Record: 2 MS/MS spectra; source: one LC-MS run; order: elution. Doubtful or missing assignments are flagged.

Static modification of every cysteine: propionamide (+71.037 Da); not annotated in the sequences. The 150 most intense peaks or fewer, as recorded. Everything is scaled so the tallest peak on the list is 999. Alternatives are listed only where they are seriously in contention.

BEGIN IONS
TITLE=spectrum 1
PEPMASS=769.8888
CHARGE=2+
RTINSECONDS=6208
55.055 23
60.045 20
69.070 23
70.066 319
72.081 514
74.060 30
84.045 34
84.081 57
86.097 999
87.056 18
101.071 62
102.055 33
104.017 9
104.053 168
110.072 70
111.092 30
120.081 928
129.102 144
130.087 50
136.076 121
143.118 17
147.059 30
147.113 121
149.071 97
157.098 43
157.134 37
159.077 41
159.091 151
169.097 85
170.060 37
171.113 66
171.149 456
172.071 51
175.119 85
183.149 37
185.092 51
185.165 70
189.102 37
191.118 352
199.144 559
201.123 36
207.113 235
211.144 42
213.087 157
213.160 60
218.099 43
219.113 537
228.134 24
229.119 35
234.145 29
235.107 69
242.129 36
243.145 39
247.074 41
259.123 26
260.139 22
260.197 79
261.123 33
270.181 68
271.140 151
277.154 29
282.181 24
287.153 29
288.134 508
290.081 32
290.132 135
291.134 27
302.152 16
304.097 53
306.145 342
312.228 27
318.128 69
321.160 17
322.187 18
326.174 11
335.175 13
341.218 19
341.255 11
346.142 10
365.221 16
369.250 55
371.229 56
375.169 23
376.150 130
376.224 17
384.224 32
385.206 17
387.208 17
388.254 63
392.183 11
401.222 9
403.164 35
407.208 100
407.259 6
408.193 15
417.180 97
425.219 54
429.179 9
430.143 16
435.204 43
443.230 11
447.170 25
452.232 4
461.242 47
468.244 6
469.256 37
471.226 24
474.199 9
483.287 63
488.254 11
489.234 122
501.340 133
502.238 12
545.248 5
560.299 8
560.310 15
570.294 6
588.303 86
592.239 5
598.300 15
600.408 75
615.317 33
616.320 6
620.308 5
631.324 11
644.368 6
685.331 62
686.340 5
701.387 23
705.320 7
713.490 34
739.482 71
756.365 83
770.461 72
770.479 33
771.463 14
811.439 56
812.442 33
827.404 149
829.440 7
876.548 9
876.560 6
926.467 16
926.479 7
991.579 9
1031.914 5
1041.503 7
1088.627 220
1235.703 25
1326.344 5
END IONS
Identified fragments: no ion series assigned
Likeliest peptide: no confident match

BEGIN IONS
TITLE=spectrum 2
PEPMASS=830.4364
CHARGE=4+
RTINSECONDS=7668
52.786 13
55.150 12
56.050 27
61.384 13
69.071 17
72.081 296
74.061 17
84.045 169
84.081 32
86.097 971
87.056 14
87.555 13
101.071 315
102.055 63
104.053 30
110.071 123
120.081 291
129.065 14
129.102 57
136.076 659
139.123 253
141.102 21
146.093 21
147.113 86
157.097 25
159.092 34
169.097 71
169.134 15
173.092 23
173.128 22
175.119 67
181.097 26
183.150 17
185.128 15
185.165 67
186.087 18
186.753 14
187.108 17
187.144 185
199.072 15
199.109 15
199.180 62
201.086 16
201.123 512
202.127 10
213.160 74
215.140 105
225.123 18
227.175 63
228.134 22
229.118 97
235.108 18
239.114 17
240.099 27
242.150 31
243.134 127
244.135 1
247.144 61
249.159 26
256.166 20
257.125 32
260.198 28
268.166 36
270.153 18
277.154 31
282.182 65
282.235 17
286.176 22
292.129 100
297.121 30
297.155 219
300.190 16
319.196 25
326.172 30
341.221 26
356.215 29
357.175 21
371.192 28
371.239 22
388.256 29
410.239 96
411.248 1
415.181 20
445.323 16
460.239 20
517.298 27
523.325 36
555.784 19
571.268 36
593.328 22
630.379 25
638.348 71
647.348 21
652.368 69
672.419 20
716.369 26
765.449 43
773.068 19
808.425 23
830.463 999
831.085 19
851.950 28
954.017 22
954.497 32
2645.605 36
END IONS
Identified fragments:
86.097  imm(L/I)
136.076  imm(Y)
201.123  a2
101.071  imm(Q)
72.081  imm(V)
120.081  imm(F)
297.155  internal PAQ
84.045  imm(E-H2O)
243.134  internal LE
110.071  imm(H)
215.140  internal LE-CO
292.129  internal YQ
229.118  b2
410.239  internal LPAQ
169.097  internal PA
638.348  b6
652.368  internal PAQLLE
175.119  y1
282.182  internal LPA
102.055  imm(E)
227.175  internal LL
199.180  internal LL-CO
247.144  internal FV
523.325  internal PAQLL
257.125  internal QQ
242.150  internal QL
277.154  internal LY
326.172  b3
356.215  internal LLE
851.950  y15^2
716.369  y12^2
249.159  internal LY-CO
808.425  y14^2
954.017  y17^2
228.134  internal VQ
141.102  internal PA-CO
256.166  internal LAA
555.784  y9^2
186.087  internal QG
235.108  internal FS
225.123  internal LE-H2O
239.114  internal TH
74.061  imm(T)
185.128  internal LA
202.127  a2+i
244.135  internal LE+i
Likeliest peptide: DLPAQLLELYQQGFSLAALHPFVQPTHER - doubtful

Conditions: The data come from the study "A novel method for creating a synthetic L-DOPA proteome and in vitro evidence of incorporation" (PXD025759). The sample material stems from Homo sapiens. The sample: strain: SH-SY5Y; material: cell lysate tryptic digest (pooled, untreated cells); treatment: none (unconverted control digest); dose: none. Digestion protease: trypsin. Recorded on Q Exactive.